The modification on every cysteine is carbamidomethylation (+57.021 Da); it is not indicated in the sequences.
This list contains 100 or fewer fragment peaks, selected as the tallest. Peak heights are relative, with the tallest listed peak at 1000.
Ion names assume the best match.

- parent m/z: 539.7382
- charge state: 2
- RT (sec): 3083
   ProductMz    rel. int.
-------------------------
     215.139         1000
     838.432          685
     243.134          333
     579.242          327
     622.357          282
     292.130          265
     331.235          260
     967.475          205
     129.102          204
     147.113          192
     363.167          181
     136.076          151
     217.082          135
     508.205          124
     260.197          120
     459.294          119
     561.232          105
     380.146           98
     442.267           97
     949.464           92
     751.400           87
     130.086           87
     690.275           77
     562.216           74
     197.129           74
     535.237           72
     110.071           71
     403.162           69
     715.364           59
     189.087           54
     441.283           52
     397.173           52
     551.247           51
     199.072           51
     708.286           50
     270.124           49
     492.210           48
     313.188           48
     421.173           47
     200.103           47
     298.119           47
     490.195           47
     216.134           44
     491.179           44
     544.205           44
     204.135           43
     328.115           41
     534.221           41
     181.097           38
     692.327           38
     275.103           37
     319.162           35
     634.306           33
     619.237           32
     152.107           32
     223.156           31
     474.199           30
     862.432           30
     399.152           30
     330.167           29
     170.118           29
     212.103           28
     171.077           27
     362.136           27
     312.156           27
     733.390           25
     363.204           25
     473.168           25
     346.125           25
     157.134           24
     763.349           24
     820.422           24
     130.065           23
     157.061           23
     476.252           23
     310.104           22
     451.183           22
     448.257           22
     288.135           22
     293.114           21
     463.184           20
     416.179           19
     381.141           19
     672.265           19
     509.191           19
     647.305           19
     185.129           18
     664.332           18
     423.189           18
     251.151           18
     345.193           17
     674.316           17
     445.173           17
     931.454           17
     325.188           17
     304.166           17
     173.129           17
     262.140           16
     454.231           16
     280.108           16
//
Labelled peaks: 129.10 y1-H2O | 130.09 y1-NH3 | 147.11 y1 | 204.14 y2 | 288.14 a2 | 298.12 b2-H2O | 319.16 y3 | 445.17 b3 | 535.24 y5 | 634.31 y6 | 763.35 y7
Matches: {"EWEVSEDGK": "90%"}
Formula: C46H67N11O19
Calculated mass: 1077.4615 Da
Precursor mass error: +0.4 ppm
Taxon: Fusobacterium nucleatum
Neutral mass: 1077.462 Da

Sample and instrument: Organism(s): Fusobacterium nucleatum subsp. nucleatum ATCC 23726. Sample details: strain: ATCC 23726; material: cells; genome: NZ_CP028109.1. Protease: trypsin. Mass spectrometer: Orbitrap Fusion. Fragmentation method: HCD.